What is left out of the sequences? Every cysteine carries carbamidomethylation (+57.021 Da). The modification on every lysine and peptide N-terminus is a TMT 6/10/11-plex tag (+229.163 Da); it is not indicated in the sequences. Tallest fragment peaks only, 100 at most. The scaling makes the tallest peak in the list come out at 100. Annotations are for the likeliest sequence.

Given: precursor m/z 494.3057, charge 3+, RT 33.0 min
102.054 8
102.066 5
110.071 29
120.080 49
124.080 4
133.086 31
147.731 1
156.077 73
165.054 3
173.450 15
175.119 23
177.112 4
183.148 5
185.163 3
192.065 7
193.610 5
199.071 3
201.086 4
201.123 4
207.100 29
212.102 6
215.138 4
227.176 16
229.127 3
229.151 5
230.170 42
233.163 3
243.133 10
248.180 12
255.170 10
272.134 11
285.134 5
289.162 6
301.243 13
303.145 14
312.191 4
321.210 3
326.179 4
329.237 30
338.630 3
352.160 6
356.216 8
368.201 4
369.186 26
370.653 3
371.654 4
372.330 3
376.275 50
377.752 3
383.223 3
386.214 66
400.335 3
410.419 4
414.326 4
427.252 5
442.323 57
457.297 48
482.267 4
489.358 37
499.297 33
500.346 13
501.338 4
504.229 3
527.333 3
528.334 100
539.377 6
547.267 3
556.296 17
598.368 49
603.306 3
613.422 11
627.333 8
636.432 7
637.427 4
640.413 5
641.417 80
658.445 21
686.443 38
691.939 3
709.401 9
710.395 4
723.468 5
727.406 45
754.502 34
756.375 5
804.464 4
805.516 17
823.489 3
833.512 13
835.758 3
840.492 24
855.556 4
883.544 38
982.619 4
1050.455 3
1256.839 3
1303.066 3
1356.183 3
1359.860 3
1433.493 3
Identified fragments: 175.119 (y1), 289.162 (y2), 386.214 (y3), 193.610 (y3(2+)), 499.297 (y4), 598.368 (y5), 727.406 (y6), 840.492 (y7), 329.237 (b1), 457.297 (b2), 528.334 (b3), 641.417 (b4), 754.502 (b5), 883.544 (b6), 982.619 (b7), 272.134 (y2-NH3), 368.201 (y3-H2O), 369.186 (y3-NH3), 482.267 (y4-NH3), 709.401 (y6-H2O), 301.243 (a1), 613.422 (a4), 212.102 (int(PN)), 215.138 (int(LE-CO)), 227.176 (int(LL)), 243.133 (int(LE)), 356.216 (int(LLE)), 427.252 (int(ALLE)), 102.054 (Imm-E), 230.170 (intact tag)
Interpretation: VQALLEVLPNR
Match probability: 0.99
Other contenders: none
Formula: C64[13C]4H118N17[15N]O18; Monoisotopic mass: 1479.8976 Da; Precursor error: -1.6 ppm; Bond coverage: 10 of 10; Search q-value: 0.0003; Observed mass: 1479.895 Da

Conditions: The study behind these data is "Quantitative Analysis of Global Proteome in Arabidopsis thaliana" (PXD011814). Sample species: Arabidopsis thaliana. Recorded for this sample: material: seedling. The protease used was trypsin. Note that the data were acquired on Q Exactive with HCD fragmentation.